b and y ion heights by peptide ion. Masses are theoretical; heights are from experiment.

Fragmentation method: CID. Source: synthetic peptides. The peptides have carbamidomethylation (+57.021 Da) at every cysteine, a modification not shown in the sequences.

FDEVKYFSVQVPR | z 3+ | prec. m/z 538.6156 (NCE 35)
175.119 : 2 y1; 186.124 : 1 y3++; 250.153 : 7 y4++; 263.103 : 21 b2; 272.172 : 14 y2;
299.687 : 9 y5++; 310.158 : 1 b5++; 343.203 : 3 y6++; 371.240 : 35 y3; 391.690 : 1 b6++;
392.145 : 9 b3; 416.737 : 1 y7++; 465.224 : 8 b7++; 491.214 : 15 b4; 499.299 : 100 y4;
508.740 : 7 b8++; 558.274 : 10 b9++; 562.317 : 12 y9++; 598.367 : 12 y5; 611.851 : 19 y10++;
619.309 : 3 b5; 622.303 : 20 b10++; 671.838 : 5 b11++; 676.372 : 69 y11++; 685.399 : 13 y6;
720.364 : 1 b12++; 733.886 : 22 y12++; 782.372 : 3 b6; 832.468 : 1 y7; 929.440 : 7 b7;
995.531 : 1 y8; 1016.472 : 12 b8; 1115.541 : 6 b9; 1123.626 : 1 y9; 1243.599 : 1 b10;
1342.668 : 1 b11

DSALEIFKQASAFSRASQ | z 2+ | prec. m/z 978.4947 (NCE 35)
274.103 : 1 b3; 305.146 : 1 y3; 387.187 : 6 b4; 461.247 : 5 y4; 516.230 : 21 b5;
548.279 : 14 y5; 552.290 : 1 b10++; 590.807 : 3 y11++; 595.806 : 1 b11++; 629.314 : 17 b6;
631.325 : 1 b12++; 664.341 : 6 y12++; 695.347 : 26 y6; 720.883 : 15 y13++; 748.375 : 4 b14++;
766.384 : 28 y7; 776.383 : 17 b7; 785.405 : 11 y14++; 826.426 : 19 b15++; 841.947 : 15 y15++;
853.416 : 56 y8; 861.944 : 17 b16++; 877.465 : 13 y16++; 904.477 : 6 b8; 905.460 : 32 b17++;
920.981 : 88 y17++; 924.453 : 70 y9; 1032.536 : 21 b9; 1052.512 : 100 y10; 1103.573 : 17 b10;
1180.607 : 70 y11; 1190.605 : 6 b11; 1261.642 : 4 b12; 1327.675 : 87 y12; 1408.711 : 4 b13;
1440.759 : 25 y13; 1495.743 : 2 b14; 1569.802 : 11 y14; 1651.844 : 1 b15; 1682.886 : 1 y15;
1722.881 : 1 b16; 1753.923 : 1 y16; 1809.913 : 1 b17

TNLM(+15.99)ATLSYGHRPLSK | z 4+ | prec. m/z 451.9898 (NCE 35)
147.113 : 1 y1; 174.118 : 1 y3++; 216.098 : 21 b2; 222.644 : 1 y4++; 234.145 : 1 y2;
246.485 : 1 y6+++; 265.493 : 1 y7+++; 300.695 : 1 y5++; 319.847 : 3 y8+++; 329.182 : 5 b3;
347.229 : 4 y3; 348.858 : 17 y9+++; 369.224 : 22 y6++; 386.552 : 11 y10+++; 397.735 : 13 y7++;
420.235 : 11 y11+++; 476.217 : 6 b4; 479.267 : 31 y8++; 486.910 : 11 b13+++; 492.926 : 18 y13+++;
522.783 : 100 y9++; 530.620 : 69 y14+++; 547.254 : 11 b5; 553.615 : 3 b15+++; 568.635 : 7 y15+++;
579.325 : 70 y10++; 600.383 : 2 y5; 603.285 : 2 b11++; 629.849 : 12 y11++; 648.302 : 9 b6;
665.367 : 12 y12++; 681.335 : 1 b12++; 729.862 : 2 b13++; 737.442 : 16 y6; 761.386 : 2 b7;
794.463 : 1 y7; 795.427 : 1 y14++; 829.920 : 1 b15++; 848.418 : 1 b8

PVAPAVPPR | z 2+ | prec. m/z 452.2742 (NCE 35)
175.119 : 4 y1; 197.128 : 35 b2; 268.166 : 55 b3; 270.169 : 1 y5++; 272.172 : 1 y2;
318.695 : 21 y6++; 354.214 : 41 y7++; 365.218 : 3 b4; 369.224 : 27 y3; 436.255 : 7 b5;
468.293 : 5 y4; 535.324 : 19 b6; 539.330 : 6 y5; 632.377 : 1 b7; 636.383 : 100 y6;
707.420 : 52 y7; 729.429 : 2 b8; 806.488 : 2 y8

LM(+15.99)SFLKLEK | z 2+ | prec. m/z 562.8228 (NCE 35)
259.171 : 1 y4++; 261.127 : 11 b2; 276.155 : 3 y2; 315.713 : 1 y5++; 348.159 : 6 b3;
389.239 : 11 y3; 389.247 : 11 y6++; 425.249 : 1 b7++; 432.763 : 10 y7++; 489.770 : 3 b8++;
495.227 : 3 b4; 506.281 : 37 y8++; 517.334 : 11 y4; 608.311 : 4 b5; 630.419 : 11 y5;
736.406 : 3 b6; 777.487 : 14 y6; 849.490 : 8 b7; 864.519 : 100 y7; 978.533 : 20 b8;
1011.554 : 3 y8

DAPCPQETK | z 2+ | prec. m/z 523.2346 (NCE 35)
187.071 : 1 b2; 248.160 : 1 y2; 253.134 : 1 y4++; 284.124 : 1 b3; 377.203 : 1 y3;
430.203 : 100 y7++; 444.155 : 2 b4; 465.721 : 1 y8++; 505.262 : 5 y4; 602.314 : 5 y5;
762.345 : 1 y6; 798.309 : 1 b7; 859.398 : 5 y7; 899.356 : 1 b8

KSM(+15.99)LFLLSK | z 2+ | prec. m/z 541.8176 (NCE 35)
216.134 : 13 b2; 234.145 : 35 y2; 304.194 : 1 y5++; 312.165 : 1 b5++; 347.229 : 16 y3;
360.736 : 1 y6++; 363.170 : 3 b3; 368.707 : 2 b6++; 425.249 : 3 b7++; 434.254 : 3 y7++;
460.313 : 14 y4; 468.765 : 6 b8++; 476.254 : 5 b4; 477.770 : 8 y8++; 607.381 : 17 y5;
623.322 : 7 b5; 720.465 : 16 y6; 736.406 : 17 b6; 849.490 : 41 b7; 867.501 : 12 y7;
936.522 : 33 b8; 954.533 : 100 y8

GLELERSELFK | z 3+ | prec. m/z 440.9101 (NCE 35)
147.113 : 1 y1; 171.113 : 8 b2; 204.136 : 1 y3++; 268.658 : 1 y4++; 294.181 : 1 y2;
300.155 : 2 b3; 312.174 : 1 y5++; 349.695 : 1 b6++; 390.224 : 1 y6++; 393.211 : 1 b7++;
407.265 : 1 y3; 413.239 : 1 b4; 454.745 : 5 y7++; 457.733 : 1 b8++; 511.287 : 11 y8++;
514.275 : 1 b9++; 536.308 : 1 y4; 542.282 : 1 b5; 575.809 : 100 y9++; 587.809 : 1 b10++;
623.340 : 1 y5; 698.383 : 1 b6; 785.415 : 1 b7; 914.458 : 1 b8; 1027.542 : 1 b9

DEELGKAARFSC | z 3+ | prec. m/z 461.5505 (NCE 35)
179.048 : 3 y1; 245.077 : 13 b2; 266.081 : 1 y2; 285.129 : 1 y4++; 320.647 : 1 y5++;
336.664 : 2 b6++; 356.166 : 4 y6++; 372.182 : 1 b7++; 374.119 : 6 b3; 407.701 : 1 b8++;
413.149 : 1 y3; 420.213 : 1 y7++; 448.724 : 14 y8++; 485.751 : 2 b9++; 487.203 : 3 b4;
505.266 : 28 y9++; 544.225 : 1 b5; 559.285 : 1 b10++; 569.787 : 100 y10++; 602.801 : 7 b11++;
634.309 : 2 y11++; 640.287 : 3 y5; 672.320 : 1 b6; 711.324 : 3 y6; 743.357 : 1 b7;
814.394 : 1 b8; 839.419 : 1 y7; 896.441 : 1 y8; 970.495 : 1 b9

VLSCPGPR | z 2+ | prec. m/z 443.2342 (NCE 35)
175.119 : 1 y1; 213.160 : 34 b2; 213.627 : 34 y4++; 272.172 : 3 y2; 293.642 : 1 y5++;
300.192 : 6 b3; 329.193 : 2 y3; 337.158 : 8 y6++; 393.700 : 7 y7++; 426.246 : 37 y4;
460.222 : 7 b4; 557.275 : 1 b5; 586.277 : 10 y5; 614.297 : 1 b6; 673.309 : 100 y6;
711.349 : 1 b7; 786.393 : 4 y7

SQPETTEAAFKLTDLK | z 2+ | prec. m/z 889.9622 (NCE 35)
260.197 : 3 y2; 313.151 : 1 b3; 375.224 : 1 y3; 442.193 : 1 b4; 468.282 : 2 y8++;
476.271 : 2 y4; 543.241 : 1 b5; 568.322 : 1 y10++; 589.356 : 3 y5; 644.289 : 4 b6;
652.330 : 2 b12++; 669.369 : 2 y12++; 717.451 : 5 y6; 733.891 : 1 y13++; 760.367 : 4 b14++;
773.331 : 9 b7; 782.417 : 100 y14++; 816.909 : 2 b15++; 844.368 : 3 b8; 846.446 : 4 y15++;
864.519 : 7 y7; 915.405 : 2 b9; 935.556 : 6 y8; 1006.593 : 4 y9; 1062.474 : 2 b10;
1135.636 : 3 y10; 1190.569 : 1 b11; 1236.683 : 3 y11; 1303.653 : 2 b12; 1337.731 : 3 y12;
1404.701 : 1 b13; 1466.774 : 1 y13; 1519.728 : 10 b14; 1563.826 : 9 y14; 1632.812 : 1 b15

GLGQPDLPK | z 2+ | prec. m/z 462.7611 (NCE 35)
147.113 : 1 y1; 171.113 : 22 b2; 228.134 : 4 b3; 244.166 : 18 y2; 285.168 : 1 y5++;
349.198 : 2 y6++; 356.193 : 41 b4; 357.250 : 8 y3; 377.708 : 12 y7++; 434.250 : 2 y8++;
472.277 : 1 y4; 568.273 : 3 b6; 569.329 : 100 y5; 681.357 : 21 b7; 697.388 : 4 y6;
754.409 : 60 y7; 778.409 : 1 b8

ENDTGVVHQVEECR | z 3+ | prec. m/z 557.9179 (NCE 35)
175.119 : 1 y1; 232.600 : 1 y3++; 244.093 : 1 b2; 297.121 : 2 y4++; 335.150 : 2 y2;
346.655 : 1 y5++; 359.120 : 1 b3; 460.167 : 2 b4; 464.192 : 9 y3; 479.214 : 41 y7++;
490.725 : 1 b9++; 517.189 : 12 b5; 528.748 : 82 y8++; 540.259 : 19 b10++; 578.282 : 22 y9++;
593.235 : 24 y4; 604.781 : 1 b11++; 606.793 : 100 y10++; 616.257 : 1 b6; 657.317 : 26 y11++;
669.302 : 1 b12++; 692.303 : 3 y5; 714.830 : 24 y12++; 715.326 : 24 b7; 749.317 : 1 b13++;
771.852 : 1 y13++; 820.362 : 1 y6; 852.385 : 1 b8; 957.421 : 1 y7; 980.443 : 1 b9

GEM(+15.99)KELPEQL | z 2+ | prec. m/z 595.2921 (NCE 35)
187.071 : 1 b2; 260.160 : 5 y2; 296.126 : 1 b5++; 334.107 : 2 b3; 389.203 : 1 y3;
401.194 : 1 b7++; 462.202 : 2 b4; 465.715 : 3 b8++; 486.256 : 98 y4; 502.260 : 5 y8++;
529.745 : 51 b9++; 566.781 : 1 y9++; 591.244 : 1 b5; 599.340 : 3 y5; 704.328 : 100 b6;
728.383 : 1 y6; 801.381 : 3 b7; 856.477 : 3 y7; 930.424 : 9 b8; 1003.513 : 2 y8;
1058.482 : 1 b9